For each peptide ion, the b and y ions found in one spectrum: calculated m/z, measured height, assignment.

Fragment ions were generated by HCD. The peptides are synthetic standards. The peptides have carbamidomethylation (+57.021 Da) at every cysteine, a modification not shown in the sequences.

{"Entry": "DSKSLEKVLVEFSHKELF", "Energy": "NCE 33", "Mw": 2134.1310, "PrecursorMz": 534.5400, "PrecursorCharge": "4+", "mz_values": [166.086, 203.066, 279.170, 331.161, 337.187, 380.703, 394.711, 418.193, 444.245, 449.915, 454.237, 492.613, 500.787, 518.759, 531.277, 535.628, 536.308, 550.322, 568.293, 576.649, 602.333, 614.843, 619.663, 624.835, 645.031, 657.358, 660.320, 673.367, 674.042, 674.369, 738.417, 760.399, 788.415, 802.938, 887.483, 902.996, 907.467, 1000.567, 1036.510, 1135.578], "intensity_values": [100, 8, 11, 4, 10, 8, 3, 6, 17, 2, 11, 4, 8, 10, 9, 2, 17, 4, 24, 4, 13, 5, 16, 32, 8, 8, 15, 12, 2, 23, 2, 9, 11, 2, 3, 1, 6, 1, 6, 1], "ann": ["y1", "b2", "y2", "b3", "y5^2", "y6^2", "b7^2", "b4", "b8^2", "y11^3", "y7^2", "y12^3", "b9^2", "y8^2", "b5", "y13^3", "y4", "b10^2", "y9^2", "b15^3", "y15^3", "b11^2", "b16^3", "y10^2", "y16^3", "b17^3", "b6", "y5", "y17^3", "y11^2", "y12^2", "y6", "b7", "y13^2", "b8", "y15^2", "y7", "b9", "y8", "y9"]}

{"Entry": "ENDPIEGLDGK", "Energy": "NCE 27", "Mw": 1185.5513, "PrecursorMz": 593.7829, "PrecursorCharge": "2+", "mz_values": [147.113, 204.134, 244.093, 319.161, 359.120, 414.727, 432.245, 472.240, 489.267, 529.262, 569.257, 618.309, 698.299, 731.393, 828.446, 868.405, 943.473, 1057.516], "intensity_values": [2, 22, 12, 24, 15, 82, 6, 14, 76, 1, 2, 76, 2, 23, 100, 1, 30, 2], "ann": ["y1", "y2", "b2", "y3", "b3", "y8^2", "y4", "y9^2", "y5", "y10^2", "b5", "y6", "b6", "y7", "y8", "b8", "y9", "y10"]}

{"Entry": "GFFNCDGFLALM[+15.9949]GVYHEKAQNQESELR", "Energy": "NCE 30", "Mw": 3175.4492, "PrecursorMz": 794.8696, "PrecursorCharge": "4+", "mz_values": [175.119, 205.097, 288.203, 352.166, 466.208, 504.278, 626.239, 633.320, 666.331, 683.334, 707.013, 734.861, 744.707, 761.379, 812.737, 816.392, 851.080, 865.926, 875.422, 894.437, 904.423, 942.438, 967.955, 1024.497, 1060.016, 1074.517, 1116.557, 1202.612, 1218.602, 1468.714], "intensity_values": [25, 63, 47, 29, 18, 24, 9, 9, 9, 28, 33, 33, 42, 7, 20, 50, 9, 8, 28, 100, 38, 9, 61, 68, 93, 36, 45, 20, 17, 8], "ann": ["y1", "b2", "y2", "b3", "b4", "y4", "b5", "y5", "y11^2", "y17^3", "y18^3", "y12^2", "y19^3", "y6", "y21^3", "y13^2", "y22^3", "y14^2", "y7", "y15^2", "y23^3", "y24^3", "y16^2", "y17^2", "y18^2", "y9", "y19^2", "y10", "y21^2", "y12"]}